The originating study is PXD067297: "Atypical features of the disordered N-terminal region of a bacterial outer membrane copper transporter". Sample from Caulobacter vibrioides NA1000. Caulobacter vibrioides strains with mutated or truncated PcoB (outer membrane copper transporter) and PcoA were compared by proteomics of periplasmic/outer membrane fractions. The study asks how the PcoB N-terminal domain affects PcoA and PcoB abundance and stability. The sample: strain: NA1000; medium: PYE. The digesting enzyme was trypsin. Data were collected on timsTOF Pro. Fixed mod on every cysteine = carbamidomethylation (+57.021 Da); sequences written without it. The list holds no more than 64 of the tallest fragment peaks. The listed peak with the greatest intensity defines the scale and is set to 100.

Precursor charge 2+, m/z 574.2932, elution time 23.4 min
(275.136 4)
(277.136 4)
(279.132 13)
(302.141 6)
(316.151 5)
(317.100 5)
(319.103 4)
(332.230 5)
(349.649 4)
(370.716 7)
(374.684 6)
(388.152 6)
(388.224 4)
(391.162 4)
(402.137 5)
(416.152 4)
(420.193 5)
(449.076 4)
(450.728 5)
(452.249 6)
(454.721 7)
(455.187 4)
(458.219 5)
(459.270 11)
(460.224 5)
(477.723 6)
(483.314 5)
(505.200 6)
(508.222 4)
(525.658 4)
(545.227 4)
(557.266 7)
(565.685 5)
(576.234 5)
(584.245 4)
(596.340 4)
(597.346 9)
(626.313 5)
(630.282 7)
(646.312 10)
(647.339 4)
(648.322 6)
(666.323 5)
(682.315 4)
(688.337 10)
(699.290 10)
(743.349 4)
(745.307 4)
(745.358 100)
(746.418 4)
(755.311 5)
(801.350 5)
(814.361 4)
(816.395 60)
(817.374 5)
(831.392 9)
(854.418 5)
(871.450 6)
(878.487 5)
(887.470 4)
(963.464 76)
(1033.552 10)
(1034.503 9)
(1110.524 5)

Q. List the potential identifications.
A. {"IAFAGDNAAAAR": "99%"}

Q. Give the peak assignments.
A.
391.16  int FAGD
459.27  y5
688.34  y7
745.36  y8
816.40  y9
831.39  b9
963.46  y10
1034.50  y11

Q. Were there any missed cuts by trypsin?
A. None were missed.

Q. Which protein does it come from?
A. Lumazine-bd-2 family protein (CCNA_03069, A0A0H3CBB5), residues 76 to 87.